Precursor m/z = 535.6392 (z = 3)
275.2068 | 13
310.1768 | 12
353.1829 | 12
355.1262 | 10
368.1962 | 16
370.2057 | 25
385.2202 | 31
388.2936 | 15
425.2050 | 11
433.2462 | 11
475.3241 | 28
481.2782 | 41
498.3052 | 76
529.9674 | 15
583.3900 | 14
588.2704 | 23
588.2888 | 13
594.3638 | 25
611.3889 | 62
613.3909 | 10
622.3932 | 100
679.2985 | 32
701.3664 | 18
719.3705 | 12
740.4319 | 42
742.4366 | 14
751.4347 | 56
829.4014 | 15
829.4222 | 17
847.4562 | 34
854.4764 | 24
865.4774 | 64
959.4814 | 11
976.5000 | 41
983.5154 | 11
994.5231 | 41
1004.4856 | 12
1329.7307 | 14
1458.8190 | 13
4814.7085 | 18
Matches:
- KQQLLENEFSLKK (very high, 99%)
Calculated mass: 1603.8934 Da; Precursor error: +1.5 ppm; Explained intensity: 69%
Peak labels:
275.2068 y2
388.2936 y3
475.3241 y4
622.3932 y5
751.4347 y6
865.4774 y7
433.2462 y7(2+)
994.5231 y8
385.2202 b3
498.3052 b4
611.3889 b5
740.4319 b6
854.4764 b7
983.5154 b8
976.5000 y8-18
368.1962 b3-17
481.2782 b4-17
594.3638 b5-17
583.3900 a5
529.9674 precursor-17(3+)

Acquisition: Derived from Adineta vaga. Sample conditions: material: whole animal soluble protein extract. Proteolysis: trypsin. The spectra were recorded on timsTOF Pro.